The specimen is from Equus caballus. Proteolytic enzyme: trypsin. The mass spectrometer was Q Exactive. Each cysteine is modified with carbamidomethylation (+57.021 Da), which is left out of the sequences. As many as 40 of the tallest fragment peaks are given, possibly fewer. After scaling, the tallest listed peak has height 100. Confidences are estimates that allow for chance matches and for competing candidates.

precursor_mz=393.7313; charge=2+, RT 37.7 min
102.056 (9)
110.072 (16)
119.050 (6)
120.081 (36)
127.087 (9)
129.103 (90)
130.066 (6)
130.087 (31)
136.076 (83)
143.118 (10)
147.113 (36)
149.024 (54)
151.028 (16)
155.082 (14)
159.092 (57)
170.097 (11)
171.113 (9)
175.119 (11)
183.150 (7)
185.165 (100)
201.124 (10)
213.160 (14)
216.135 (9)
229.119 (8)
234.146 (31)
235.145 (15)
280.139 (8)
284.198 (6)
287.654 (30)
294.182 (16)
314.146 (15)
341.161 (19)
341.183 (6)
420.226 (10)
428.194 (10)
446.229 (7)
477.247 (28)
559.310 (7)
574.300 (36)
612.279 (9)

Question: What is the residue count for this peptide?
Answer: 7 residues long.

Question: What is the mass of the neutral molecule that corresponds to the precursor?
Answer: With 1.00728 as the proton mass, (m/z − 1.00728) × 2 = 785.448 Da.

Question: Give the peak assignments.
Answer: y1 +K (147.113), y2 +S (234.146), y3 +W (420.226), y4 +G (477.247), y5 +P (574.300), y5²⁺ (287.654), b2 +LV (213.160), y1-H2O (129.103), y1-NH3 (130.087), y2-H2O (216.135), a2 (185.165), internal-PG-CO (127.087), internal-PG (155.082), internal-PGW (341.161), internal-PGWS (428.194), imm W (159.092)

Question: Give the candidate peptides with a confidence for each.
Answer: LVPGWSK
Probability: 99%

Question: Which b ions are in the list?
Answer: b2.

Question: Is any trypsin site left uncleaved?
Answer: No site was missed.

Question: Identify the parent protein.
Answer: Isocitrate dehydrogenase [NADP] (IDH2, A0A5F5PUT8), residues 180 to 186.